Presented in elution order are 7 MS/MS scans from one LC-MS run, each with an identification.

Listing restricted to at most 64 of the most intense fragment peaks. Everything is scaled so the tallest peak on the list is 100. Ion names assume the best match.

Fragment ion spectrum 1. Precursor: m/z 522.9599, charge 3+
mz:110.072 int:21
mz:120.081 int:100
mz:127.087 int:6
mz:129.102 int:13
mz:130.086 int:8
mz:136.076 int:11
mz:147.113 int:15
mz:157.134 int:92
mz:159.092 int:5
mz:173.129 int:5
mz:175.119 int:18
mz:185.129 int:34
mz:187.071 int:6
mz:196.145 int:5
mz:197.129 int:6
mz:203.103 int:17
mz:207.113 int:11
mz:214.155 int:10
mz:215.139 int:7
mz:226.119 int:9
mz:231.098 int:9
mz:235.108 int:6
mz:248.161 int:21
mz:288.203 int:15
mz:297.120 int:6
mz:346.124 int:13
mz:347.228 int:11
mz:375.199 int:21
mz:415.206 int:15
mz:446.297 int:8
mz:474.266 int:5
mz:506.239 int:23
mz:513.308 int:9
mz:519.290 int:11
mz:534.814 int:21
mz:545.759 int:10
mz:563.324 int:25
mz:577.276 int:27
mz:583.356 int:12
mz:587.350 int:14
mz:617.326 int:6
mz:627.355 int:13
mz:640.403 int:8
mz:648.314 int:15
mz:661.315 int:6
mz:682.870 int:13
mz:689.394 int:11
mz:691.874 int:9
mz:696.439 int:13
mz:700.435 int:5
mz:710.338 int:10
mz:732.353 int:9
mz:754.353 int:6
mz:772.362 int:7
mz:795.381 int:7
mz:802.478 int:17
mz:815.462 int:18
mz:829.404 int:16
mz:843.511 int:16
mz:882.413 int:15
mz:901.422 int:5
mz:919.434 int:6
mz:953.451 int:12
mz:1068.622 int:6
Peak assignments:
y1+ +K	147.11
y2+ +T	248.16
y3+ +V	347.23
y4+ +V	446.30
y5+ +H	583.36
y6+ +L	696.44
y7+ +F	843.51
y9+ +PQ	1068.62
y9++	534.81
y10++ +G	563.32
y12++ +GA	627.36
y13++ +E	691.87
b2+ +AL	185.13
y1-H2O+	129.10
y1-NH3+	130.09
y4-NH3++	215.14
y13-H2O++	682.87
a2+	157.13
internal EG	187.07
internal PQ	226.12
immonium H	110.07
immonium F	120.08
Best hit: ALEGAGPQFLHVVTK
Assignment confidence: 99%
Likely also present: FSIEHASFAAMAER, 3+, precursor 522.92. Ions: y1+ 175.12, b2+ 235.11, y3+ 375.20, y4+ 506.24, y5+ 577.28, y6+ 648.31, b7+ 772.36, y7+ 795.38, y8+ 882.41, b8+ 919.43, y9+ 953.45

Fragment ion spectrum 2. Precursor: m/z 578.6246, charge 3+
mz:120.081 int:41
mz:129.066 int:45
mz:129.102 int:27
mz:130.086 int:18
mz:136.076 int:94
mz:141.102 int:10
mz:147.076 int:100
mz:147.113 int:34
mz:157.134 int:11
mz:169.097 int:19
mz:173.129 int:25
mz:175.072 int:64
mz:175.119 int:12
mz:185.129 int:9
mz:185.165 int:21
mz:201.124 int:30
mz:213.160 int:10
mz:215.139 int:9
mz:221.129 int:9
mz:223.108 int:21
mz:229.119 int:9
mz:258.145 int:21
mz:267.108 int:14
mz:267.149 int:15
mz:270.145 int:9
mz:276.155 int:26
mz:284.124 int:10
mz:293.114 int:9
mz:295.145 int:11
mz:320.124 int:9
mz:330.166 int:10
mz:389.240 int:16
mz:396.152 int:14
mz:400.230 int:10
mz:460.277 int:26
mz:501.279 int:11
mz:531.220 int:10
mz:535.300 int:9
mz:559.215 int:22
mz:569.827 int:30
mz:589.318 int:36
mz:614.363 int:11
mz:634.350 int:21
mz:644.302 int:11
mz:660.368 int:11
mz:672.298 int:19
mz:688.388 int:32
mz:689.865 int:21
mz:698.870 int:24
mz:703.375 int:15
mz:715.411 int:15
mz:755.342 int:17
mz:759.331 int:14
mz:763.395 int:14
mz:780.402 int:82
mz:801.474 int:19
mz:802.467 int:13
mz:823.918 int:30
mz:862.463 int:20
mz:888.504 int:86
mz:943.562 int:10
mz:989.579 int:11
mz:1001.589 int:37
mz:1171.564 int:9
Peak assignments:
y1+ +K	147.11
y2+ +E	276.16
y3+ +L	389.24
y4+ +A	460.28
y5+ +E	589.32
y6+ +V	688.39
y7+ +L	801.47
y8+ +S	888.50
y9+ +I	1001.59
y10++ +H	569.83
y11++ +E	634.35
y12++ +E	698.87
y13++ +Y	780.40
y14++ +S	823.92
b2+ +SS	175.07
y1-H2O+	129.10
y1-NH3+	130.09
y2-H2O+	258.15
y12-H2O++	689.87
b3-H2O+	320.12
a2+	147.08
internal AL-CO	157.13
internal IS-CO	173.13
internal AL	185.13
internal LV-CO	185.17
internal IS	201.12
internal LV	213.16
internal VE	229.12
internal EH	267.11
internal YE	293.11
internal EEH	396.15
internal YEEH	559.22
immonium Y	136.08
Best hit: SSYEEHISLVEALEK
Assignment confidence: 99%

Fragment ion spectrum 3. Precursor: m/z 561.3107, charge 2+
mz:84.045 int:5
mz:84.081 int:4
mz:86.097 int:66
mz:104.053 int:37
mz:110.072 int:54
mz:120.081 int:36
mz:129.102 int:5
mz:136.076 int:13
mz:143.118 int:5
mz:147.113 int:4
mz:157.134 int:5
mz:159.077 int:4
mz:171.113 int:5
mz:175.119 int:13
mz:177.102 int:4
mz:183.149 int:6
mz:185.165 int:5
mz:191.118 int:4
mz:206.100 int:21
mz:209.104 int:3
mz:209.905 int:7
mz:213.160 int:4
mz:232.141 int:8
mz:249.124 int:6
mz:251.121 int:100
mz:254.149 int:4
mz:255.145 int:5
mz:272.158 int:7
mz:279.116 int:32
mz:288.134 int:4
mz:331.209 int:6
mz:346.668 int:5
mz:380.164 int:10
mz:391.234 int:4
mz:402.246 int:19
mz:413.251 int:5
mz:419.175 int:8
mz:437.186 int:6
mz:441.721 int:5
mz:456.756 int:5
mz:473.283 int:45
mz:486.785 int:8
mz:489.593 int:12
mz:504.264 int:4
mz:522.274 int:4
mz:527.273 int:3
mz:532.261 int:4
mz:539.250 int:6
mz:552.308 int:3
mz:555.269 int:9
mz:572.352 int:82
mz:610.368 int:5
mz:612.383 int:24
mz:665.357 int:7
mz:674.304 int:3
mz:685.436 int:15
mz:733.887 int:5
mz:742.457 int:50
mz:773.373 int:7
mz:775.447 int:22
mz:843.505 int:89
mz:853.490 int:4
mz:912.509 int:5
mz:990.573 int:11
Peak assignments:
y1+ +R	175.12
y2+ +G	232.14
y3+ +V	331.21
y4+ +A	402.25
y5+ +A	473.28
y6+ +V	572.35
y7+ +I	685.44
y8+ +G	742.46
y9+ +T	843.51
y10+ +F	990.57
b2+ +MF	279.12
b3+ +T	380.16
b4+ +G	437.19
y9-H2O++	413.25
y10-H2O++	486.79
b4-H2O+	419.18
b5-H2O+	532.26
a2+	251.12
precursor-H2O++	552.31
internal GI-CO	143.12
internal TG	159.08
internal GI	171.11
internal IV-CO	185.17
internal IV	213.16
internal FT	249.12
internal TGI-H2O	254.15
internal TGI	272.16
immonium L/I	86.10
immonium M	104.05
immonium F	120.08
Best hit: MFTGIVAAVGR
Assignment confidence: 99%

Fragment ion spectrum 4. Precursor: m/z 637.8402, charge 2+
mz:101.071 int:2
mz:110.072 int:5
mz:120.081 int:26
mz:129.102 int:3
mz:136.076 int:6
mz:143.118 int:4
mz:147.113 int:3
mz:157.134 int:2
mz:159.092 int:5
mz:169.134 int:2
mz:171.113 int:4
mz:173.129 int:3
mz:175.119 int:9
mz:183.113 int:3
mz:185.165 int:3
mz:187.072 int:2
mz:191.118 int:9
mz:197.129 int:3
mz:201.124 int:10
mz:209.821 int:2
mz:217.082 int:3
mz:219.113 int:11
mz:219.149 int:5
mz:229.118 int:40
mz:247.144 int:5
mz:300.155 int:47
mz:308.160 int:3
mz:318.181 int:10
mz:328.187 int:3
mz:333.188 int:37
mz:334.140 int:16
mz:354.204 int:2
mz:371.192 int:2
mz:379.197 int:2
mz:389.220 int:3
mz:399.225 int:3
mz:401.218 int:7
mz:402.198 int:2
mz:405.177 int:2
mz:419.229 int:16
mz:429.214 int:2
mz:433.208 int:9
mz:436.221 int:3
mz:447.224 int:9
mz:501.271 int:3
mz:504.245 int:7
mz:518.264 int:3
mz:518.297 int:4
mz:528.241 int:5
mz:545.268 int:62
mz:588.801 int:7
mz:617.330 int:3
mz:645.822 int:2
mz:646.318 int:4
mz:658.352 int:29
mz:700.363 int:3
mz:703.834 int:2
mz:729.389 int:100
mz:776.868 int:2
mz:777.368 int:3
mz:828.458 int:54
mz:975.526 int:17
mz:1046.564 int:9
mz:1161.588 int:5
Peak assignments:
y1+ +R	175.12
y3+ +GT	333.19
y5+ +PD	545.27
y6+ +L	658.35
y7+ +A	729.39
y8+ +V	828.46
y9+ +F	975.53
y10+ +A	1046.56
y11+ +D	1161.59
b2+ +LD	229.12
b3+ +A	300.16
b4+ +F	447.22
b6+ +VA	617.33
y5-NH3+	528.24
b4-H2O+	429.21
a2+	201.12
a4+	419.23
internal VA-CO	143.12
internal VA	171.11
internal DA	187.07
internal AF-CO	191.12
internal AF	219.11
internal FV-CO	219.15
internal FV	247.14
internal AFV	318.18
internal DAF	334.14
internal AFVA	389.22
internal DAFV	433.21
immonium F	120.08
Best hit: LDAFVALPDGTR
Assignment confidence: 99%

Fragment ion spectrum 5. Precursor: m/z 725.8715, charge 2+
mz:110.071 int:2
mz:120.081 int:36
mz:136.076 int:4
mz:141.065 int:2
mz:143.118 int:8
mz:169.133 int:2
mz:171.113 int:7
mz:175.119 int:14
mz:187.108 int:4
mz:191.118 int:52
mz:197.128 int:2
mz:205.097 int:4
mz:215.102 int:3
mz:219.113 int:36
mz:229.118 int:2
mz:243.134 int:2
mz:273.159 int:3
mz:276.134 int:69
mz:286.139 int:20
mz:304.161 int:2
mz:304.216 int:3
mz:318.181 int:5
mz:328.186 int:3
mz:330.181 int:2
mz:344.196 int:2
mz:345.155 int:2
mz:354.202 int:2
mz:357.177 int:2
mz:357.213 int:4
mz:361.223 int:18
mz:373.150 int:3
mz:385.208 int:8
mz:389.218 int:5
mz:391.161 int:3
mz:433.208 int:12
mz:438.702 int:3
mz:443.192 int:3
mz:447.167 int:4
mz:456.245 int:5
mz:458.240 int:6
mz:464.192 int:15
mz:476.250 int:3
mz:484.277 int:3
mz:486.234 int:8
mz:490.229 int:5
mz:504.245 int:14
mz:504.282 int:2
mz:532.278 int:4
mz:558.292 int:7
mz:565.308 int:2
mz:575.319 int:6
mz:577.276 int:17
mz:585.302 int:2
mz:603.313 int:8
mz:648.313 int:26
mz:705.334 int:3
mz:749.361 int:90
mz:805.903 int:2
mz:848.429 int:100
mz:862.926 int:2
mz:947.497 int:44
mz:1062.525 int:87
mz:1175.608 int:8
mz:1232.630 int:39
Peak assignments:
y1+ +R	175.12
y2+ +E	304.16
y3+ +C[+57.0215]	464.19
y4+ +L	577.28
y5+ +A	648.31
y6+ +T	749.36
y7+ +V	848.43
y8+ +V	947.50
y9+ +D	1062.53
y10+ +L	1175.61
y11+ +G	1232.63
b2+ +AF	219.11
b3+ +G	276.13
b4+ +L	389.22
b5+ +D	504.25
b6+ +V	603.31
y3-NH3+	447.17
b5-H2O+	486.23
b6-H2O+	585.30
a2+	191.12
a4+	361.22
a5+	476.25
a6+	575.32
internal GL-CO	143.12
internal GL	171.11
internal DV-CO	187.11
internal FG	205.10
internal DV	215.10
internal LD	229.12
internal GLD	286.14
internal FGL	318.18
internal LDV	328.19
internal GLDV	385.21
internal FGLD	433.21
immonium F	120.08
Best hit: AFGLDVVTALC[+57.0215]ER
Assignment confidence: 99%

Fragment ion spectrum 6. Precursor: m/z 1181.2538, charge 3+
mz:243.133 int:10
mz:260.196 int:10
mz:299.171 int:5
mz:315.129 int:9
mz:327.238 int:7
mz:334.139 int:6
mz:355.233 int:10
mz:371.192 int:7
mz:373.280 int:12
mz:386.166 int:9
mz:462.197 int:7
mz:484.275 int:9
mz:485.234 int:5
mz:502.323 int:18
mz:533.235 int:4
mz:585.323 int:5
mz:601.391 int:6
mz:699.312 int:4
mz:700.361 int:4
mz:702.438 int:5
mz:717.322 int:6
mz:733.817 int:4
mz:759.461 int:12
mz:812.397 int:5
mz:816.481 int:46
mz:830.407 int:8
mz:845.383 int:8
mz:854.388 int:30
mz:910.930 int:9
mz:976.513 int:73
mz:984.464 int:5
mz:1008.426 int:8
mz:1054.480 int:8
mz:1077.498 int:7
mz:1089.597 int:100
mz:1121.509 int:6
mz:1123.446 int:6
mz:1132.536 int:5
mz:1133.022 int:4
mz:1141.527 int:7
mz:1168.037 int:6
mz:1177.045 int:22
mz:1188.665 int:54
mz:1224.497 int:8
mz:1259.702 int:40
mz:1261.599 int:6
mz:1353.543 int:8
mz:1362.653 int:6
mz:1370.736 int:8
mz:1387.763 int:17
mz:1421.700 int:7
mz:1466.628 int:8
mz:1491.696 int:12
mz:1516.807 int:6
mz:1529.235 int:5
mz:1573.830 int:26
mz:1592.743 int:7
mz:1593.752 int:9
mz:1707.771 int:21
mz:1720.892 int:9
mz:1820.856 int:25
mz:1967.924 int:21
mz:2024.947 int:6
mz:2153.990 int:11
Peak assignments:
y2+ +IK	260.20
y3+ +L	373.28
y4+ +E	502.32
y5+ +V	601.39
y6+ +T	702.44
y7+ +G	759.46
y8+ +G	816.48
y9+ +C[+57.0215]	976.51
y10+ +L	1089.60
y11+ +V	1188.67
y12+ +A	1259.70
y13+ +Q	1387.76
y14+ +E	1516.81
y15+ +G	1573.83
y16+ +F	1720.89
b14+	1593.75
y13-NH3+	1370.74
b8-H2O+	830.41
b20-H2O++	1133.02
internal IE	243.13
internal QAV	299.17
internal GEQ	315.13
internal FGE	334.14
internal GEQA	386.17
internal FGEQ	462.20
Best hit: SGVIETNFREETETDLFGEQAVLC[+57.0215]GGTVELIK
Assignment confidence: 99%

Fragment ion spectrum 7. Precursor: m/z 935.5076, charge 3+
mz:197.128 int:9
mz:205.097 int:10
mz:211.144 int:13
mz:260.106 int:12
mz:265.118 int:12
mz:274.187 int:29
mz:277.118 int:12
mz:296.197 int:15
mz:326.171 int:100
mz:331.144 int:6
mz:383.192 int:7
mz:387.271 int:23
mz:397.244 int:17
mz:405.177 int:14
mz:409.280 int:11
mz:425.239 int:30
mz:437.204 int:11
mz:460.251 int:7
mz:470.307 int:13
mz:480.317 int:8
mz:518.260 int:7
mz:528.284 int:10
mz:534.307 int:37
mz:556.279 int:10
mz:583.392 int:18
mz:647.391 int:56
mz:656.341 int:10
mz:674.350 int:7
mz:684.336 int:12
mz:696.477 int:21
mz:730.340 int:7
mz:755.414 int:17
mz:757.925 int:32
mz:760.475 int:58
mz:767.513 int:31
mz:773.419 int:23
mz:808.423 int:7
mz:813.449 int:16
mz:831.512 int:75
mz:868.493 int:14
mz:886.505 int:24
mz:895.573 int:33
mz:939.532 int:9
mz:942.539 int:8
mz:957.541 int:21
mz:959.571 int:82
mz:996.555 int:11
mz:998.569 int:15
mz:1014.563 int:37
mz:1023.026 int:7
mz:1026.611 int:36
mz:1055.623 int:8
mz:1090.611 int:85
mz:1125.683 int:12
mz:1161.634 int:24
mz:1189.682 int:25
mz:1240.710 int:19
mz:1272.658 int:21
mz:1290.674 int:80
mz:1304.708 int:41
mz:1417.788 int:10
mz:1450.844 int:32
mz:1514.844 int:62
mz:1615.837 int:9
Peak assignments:
y2+ +VR	274.19
y3+ +L	387.27
y4+ +M[+15.9949]	534.31
y5+ +L	647.39
y6+ +I	760.48
y7+ +A	831.51
y8+ +Q	959.57
y9+ +M	1090.61
y10+ +V	1189.68
y11+ +D	1304.71
y12+ +L	1417.79
y13+ +P	1514.84
y13++	757.93
b6+	674.35
b7+ +V	773.42
b8+ +I	886.51
b9+ +A	957.54
b10+ +G	1014.56
b11+ +F	1161.63
b12+ +E	1290.67
b15+ +PLD	1615.84
b15++	808.42
b19++	1023.03
y4-CH4SO+	470.31
y5-CH4SO+	583.39
y6-CH4SO+	696.48
y7-CH4SO+	767.51
y8-CH4SO+	895.57
y8-NH3+	942.54
y9-CH4SO+	1026.61
y10-CH4SO+	1125.68
y11-CH4SO+	1240.71
y13-CH4SO+	1450.84
y14-H2O++	813.45
b6-H2O+	656.34
b7-H2O+	755.41
b8-H2O+	868.49
b9-H2O+	939.53
b10-H2O+	996.56
b12-H2O+	1272.66
a2+	265.12
internal PV	197.13
internal GF	205.10
internal PL	211.14
internal MQ	260.11
internal FE	277.12
internal PVV	296.20
internal PLD	326.17
internal MQA	331.14
internal AGFE	405.18
internal PVVI	409.28
internal PLDV	425.24
internal PVVIA	480.32
internal PLDVM	556.28
internal PLDVMQ	684.34
Best hit: EYGKPVVIAGFEPLDVMQAILM[+15.9949]LVR
Assignment confidence: 99%

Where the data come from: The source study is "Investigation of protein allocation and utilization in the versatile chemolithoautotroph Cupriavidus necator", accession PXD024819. Biological source: Cupriavidus necator H16. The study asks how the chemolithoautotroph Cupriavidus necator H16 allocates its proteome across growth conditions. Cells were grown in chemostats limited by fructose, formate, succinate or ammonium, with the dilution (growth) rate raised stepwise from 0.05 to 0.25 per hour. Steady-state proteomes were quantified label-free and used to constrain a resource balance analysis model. The sample: strain: H16 (DSM 428); genome: GCA_000009285.2; material: whole cells; setting: chemostat steady state; medium: minimal medium, ammonium limitation (fructose carbon source); dilution rate: 0.20 per hour. Digestion protease: trypsin. The spectra come from Q Exactive HF, and fragmentation was by HCD.